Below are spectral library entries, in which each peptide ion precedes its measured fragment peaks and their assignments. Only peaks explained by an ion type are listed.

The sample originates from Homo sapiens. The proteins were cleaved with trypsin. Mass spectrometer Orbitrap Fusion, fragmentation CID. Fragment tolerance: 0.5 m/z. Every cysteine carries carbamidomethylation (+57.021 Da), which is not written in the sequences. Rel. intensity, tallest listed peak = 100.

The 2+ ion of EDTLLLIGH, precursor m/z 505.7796
156.1 23 [y1], 213.1 51 [y2], 227.1 10 [b2-H2O], 326.2 48 [y3], 328.1 35 [b3-H2O], 346.2 25 [b3], 439.4 100 [y4], 441.2 66 [b4-H2O or y8 2+], 496.9 17 [precursor-H2O 2+], 552.3 98 [y5]
572.4 11 [b5], 665.4 26 [y6], 666.4 13 [y6 isotope], 766.4 21 [y7], 881.5 14 [y8]
Match confidence: 99%

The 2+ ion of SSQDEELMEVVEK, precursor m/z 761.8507
276.2 23 [y2], 375.3 31 [y3], 418.2 23 [b4], 474.4 29 [y4], 603.4 41 [y5], 658.2 25 [b6-H2O], 665.9 48 [y11-H2O 2+], 674.9 40 [y11 2+], 734.4 70 [y6], 752.7 86 [precursor-H2O 2+]
847.5 73 [y7], 976.5 91 [y8], 977.5 30 [y8 isotope], 1105.6 56 [y9], 1106.6 27 [y9 isotope], 1220.6 100 [y10], 1221.7 56 [y10 isotope]
Match confidence: 99%